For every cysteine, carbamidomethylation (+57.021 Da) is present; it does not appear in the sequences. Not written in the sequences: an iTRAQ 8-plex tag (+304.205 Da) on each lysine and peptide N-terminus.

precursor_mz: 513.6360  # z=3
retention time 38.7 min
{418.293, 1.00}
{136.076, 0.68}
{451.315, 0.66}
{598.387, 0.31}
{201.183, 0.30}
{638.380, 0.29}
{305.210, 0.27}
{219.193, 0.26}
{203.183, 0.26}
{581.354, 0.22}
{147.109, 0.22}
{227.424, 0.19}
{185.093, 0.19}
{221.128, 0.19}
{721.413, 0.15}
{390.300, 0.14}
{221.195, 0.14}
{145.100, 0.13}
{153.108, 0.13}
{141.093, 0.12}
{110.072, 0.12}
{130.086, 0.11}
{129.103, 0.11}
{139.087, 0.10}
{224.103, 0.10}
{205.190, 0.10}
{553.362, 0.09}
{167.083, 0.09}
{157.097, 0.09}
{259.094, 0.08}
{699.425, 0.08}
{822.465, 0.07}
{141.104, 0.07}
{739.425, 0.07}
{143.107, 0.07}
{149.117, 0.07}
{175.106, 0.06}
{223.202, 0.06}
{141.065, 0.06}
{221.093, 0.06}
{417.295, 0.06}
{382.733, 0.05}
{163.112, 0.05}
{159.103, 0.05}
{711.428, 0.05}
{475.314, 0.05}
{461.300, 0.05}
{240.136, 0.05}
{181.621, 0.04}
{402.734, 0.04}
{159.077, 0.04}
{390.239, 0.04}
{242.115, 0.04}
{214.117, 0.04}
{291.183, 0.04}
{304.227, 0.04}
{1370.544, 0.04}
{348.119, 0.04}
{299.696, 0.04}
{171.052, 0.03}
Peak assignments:
451.315	y1
598.387	y2
299.696	y2^2
699.425	y3
418.293	b1
581.354	b2
638.380	b3
739.425	b4
291.183	y2-17^2
721.413	b4-18
822.465	b5-18
390.300	a1
553.362	a2
711.428	a4
141.065	internal GT-18
159.077	internal GT
136.076	imm. Y
305.210	tag ion
First choice: LYGTTTFK - 99%
Chemical formula: C58[13C]14H115N15[15N]2O19
Precursor error: -6.7 ppm
Intensity explained: 51%
Cleavages seen: 7 of 7
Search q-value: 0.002
Residues the ladder does not order: none

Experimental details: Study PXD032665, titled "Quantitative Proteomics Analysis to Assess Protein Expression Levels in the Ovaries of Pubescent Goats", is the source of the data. The sample comes from Capra hircus. The protease here was trypsin. The peptides were measured on Q Exactive HF.